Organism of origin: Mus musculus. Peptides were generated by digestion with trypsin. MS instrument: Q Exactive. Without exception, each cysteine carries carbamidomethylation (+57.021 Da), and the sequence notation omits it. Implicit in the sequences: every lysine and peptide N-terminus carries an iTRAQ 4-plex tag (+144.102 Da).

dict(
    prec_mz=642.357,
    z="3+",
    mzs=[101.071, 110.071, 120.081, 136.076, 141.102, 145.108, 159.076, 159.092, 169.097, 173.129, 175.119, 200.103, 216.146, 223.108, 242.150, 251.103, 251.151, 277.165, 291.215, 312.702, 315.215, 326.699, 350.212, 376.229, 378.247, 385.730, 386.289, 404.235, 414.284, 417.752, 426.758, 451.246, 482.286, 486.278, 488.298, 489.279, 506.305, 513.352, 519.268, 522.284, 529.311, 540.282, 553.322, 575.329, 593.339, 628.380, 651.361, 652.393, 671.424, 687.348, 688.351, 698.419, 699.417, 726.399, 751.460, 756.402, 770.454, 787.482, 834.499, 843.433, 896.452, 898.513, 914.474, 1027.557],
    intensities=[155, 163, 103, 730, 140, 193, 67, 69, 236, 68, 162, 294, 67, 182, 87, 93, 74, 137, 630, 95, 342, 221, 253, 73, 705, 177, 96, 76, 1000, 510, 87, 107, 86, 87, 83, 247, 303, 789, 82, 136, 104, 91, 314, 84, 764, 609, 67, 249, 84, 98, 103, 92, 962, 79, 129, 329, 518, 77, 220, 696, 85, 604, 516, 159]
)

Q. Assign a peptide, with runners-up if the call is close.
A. AVVVN[Deamidated]AAQLASYSQSK
ID confidence: firm, 99%
Also possible: n/a

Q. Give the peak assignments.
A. y1 = 291.22 | y2 = 378.25 | y3 = 506.31 | y4 = 593.34 | y5 = 756.40 | y6 = 843.43 | y7 = 914.47 | y8 = 1027.56 | b1 = 216.15 | b2 = 315.22 | b3 = 414.28 | b4 = 513.35 | b5 = 628.38 | b6 = 699.42 | b7 = 770.45 | b8 = 898.51 | y3-18 = 488.30 | y3-17 = 489.28 | y4-18 = 575.33 | a3 = 386.29 | a6 = 671.42 | internal-AS = 159.08 | internal-AQ = 200.10 | internal-SY-28 = 223.11 | internal-QL = 242.15 | internal-SY = 251.10 | Q immonium = 101.07 | Y immonium = 136.08 | intact tag = 145.11

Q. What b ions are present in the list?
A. b1, b2, b3, b4, b5, b6, b7 and b8.

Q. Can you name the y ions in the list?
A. y1, y2, y3, y4, y5, y6, y7 and y8.